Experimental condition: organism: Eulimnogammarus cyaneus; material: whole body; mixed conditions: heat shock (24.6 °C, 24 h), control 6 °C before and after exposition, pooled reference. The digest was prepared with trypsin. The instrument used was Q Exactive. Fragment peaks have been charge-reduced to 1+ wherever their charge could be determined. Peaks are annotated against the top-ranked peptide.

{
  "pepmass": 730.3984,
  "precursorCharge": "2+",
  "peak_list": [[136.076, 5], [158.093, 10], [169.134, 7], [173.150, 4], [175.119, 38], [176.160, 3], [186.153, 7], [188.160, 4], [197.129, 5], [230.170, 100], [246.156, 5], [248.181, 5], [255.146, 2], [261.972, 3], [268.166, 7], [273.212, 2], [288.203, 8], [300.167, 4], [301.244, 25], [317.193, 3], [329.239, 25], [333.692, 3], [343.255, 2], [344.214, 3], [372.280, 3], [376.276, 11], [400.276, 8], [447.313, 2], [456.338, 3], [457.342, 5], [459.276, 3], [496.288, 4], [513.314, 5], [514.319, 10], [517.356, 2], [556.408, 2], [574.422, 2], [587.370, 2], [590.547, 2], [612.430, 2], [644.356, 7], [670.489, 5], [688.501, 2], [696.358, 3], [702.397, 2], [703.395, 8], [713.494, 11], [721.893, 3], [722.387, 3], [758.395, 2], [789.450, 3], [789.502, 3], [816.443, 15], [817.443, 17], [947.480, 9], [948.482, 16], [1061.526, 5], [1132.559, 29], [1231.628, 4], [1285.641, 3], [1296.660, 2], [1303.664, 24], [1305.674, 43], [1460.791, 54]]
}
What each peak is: y1+ 175.119; y2+ 246.156; y3+ 317.193; y5+ 513.314; y6+ 644.356; y7+ 758.395; b1+ 329.239; b2+ 400.276; b3+ 514.319; b5+ 702.397; b6+ 816.443; b7+ 947.480; y1-NH3+ 158.093; y3-NH3+ 300.167; y5-NH3+ 496.288; a1+ 301.244; a2+ 372.280; internal PVA 268.166; intact tag 230.170
Best candidate: [+229.1629]-VANTSNMPVAAR
Reliability: very strong
Modifications: a TMT 6/10/11-plex tag on the N-terminus
Theoretical neutral mass: 1458.7816 Da
Precursor mass error: +0.5 ppm
Backbone bonds with an ion: 9 of 11